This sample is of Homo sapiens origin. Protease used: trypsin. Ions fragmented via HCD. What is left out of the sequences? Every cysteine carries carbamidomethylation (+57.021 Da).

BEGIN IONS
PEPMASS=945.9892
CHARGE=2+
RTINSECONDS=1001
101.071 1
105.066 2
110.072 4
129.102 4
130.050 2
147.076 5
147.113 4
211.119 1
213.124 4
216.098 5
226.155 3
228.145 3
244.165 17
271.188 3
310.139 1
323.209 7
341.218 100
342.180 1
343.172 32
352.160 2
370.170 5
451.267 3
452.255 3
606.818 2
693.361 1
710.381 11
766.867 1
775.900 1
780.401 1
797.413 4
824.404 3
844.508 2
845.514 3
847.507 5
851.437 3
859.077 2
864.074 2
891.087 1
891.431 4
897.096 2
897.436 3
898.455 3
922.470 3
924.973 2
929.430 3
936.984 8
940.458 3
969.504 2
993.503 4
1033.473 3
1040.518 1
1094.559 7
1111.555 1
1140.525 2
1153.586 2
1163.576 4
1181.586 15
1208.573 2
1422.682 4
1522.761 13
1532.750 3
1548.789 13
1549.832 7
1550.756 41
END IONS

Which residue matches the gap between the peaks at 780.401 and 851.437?
Between the peaks lies a gap of 71.036, matching alanine (A), for which the residue mass is 71.037.

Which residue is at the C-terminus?
K, lysine.

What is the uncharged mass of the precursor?
By the relation M = (m/z − 1.00728) × 2, M is 1889.964 Da.

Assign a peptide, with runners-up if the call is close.
ARDPPATAAAATSPGSQPPK
Probability correct: 0.99
Competing matches: n/a

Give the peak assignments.
101.071 imm Q
129.102 y1-18
147.113 y1
211.119 b2-17
216.098 internal SQ
226.155 y2-18
228.145 b2
244.165 y2
310.139 internal DPP
323.209 y3-18
341.218 y3
343.172 b3
370.170 internal PGSQ
451.267 y4-18
452.255 y4-17
693.361 y7-17
710.381 y7
766.867 b17-18(2+)
780.401 b8
797.413 y8
824.404 b18(2+)
851.437 b9
898.455 y9
922.470 b10
936.984 parent-18(2+)
969.504 y10
993.503 b11
1040.518 y11
1094.559 b12
1111.555 y12
1153.586 a13
1163.576 b13-18
1181.586 b13
1422.682 b16
1522.761 a17
1532.750 b17-18
1548.789 y17
1550.756 b17